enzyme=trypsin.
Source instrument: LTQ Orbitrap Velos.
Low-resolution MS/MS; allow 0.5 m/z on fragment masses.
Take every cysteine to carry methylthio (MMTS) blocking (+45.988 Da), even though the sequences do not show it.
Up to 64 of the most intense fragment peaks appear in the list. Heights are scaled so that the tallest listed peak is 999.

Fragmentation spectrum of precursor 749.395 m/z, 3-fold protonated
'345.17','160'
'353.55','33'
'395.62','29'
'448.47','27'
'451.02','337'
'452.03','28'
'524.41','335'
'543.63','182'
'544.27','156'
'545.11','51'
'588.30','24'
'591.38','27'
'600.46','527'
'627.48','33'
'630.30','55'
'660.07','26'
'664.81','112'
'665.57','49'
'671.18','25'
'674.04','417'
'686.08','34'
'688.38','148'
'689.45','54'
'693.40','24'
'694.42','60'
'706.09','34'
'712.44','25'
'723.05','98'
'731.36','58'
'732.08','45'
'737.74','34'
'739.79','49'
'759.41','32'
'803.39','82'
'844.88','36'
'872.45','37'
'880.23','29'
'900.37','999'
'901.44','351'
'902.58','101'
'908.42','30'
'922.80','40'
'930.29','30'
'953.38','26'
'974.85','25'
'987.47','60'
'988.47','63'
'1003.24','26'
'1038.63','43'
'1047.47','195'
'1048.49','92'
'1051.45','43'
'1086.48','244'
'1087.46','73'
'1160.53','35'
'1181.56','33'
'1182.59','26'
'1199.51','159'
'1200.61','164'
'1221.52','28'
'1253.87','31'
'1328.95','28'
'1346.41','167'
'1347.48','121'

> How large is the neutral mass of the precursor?
The neutral mass is 2245.163 Da, from (m/z − 1.00728) × 3.

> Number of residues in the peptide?
21 amino acid residues.

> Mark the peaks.
| m/z | ion |
|---|---|
| 345.17 | y6²⁺ |
| 451.02 | y8²⁺ |
| 524.41 | y9²⁺ |
| 543.63 | b11²⁺ |
| 600.46 | b12²⁺ |
| 630.30 | y11²⁺ |
| 664.81 | b13-H2O²⁺ |
| 674.04 | b13²⁺ |
| 688.38 | y6 |
| 689.45 | y6+i |
| 759.41 | b8 |
| 803.39 | y7 |
| 872.45 | b9 |
| 900.37 | y8 |
| 987.47 | b10 |
| 1047.47 | y9 |
| 1048.49 | y9+i |
| 1086.48 | b11 |
| 1087.46 | b11+i |
| 1160.53 | y10 |
| 1181.56 | b12-H2O |
| 1182.59 | b12-H2O+i |
| 1199.51 | b12 |

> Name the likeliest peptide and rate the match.
  AGSTQQSVLDVLFPDPPVTFK (high, 99%)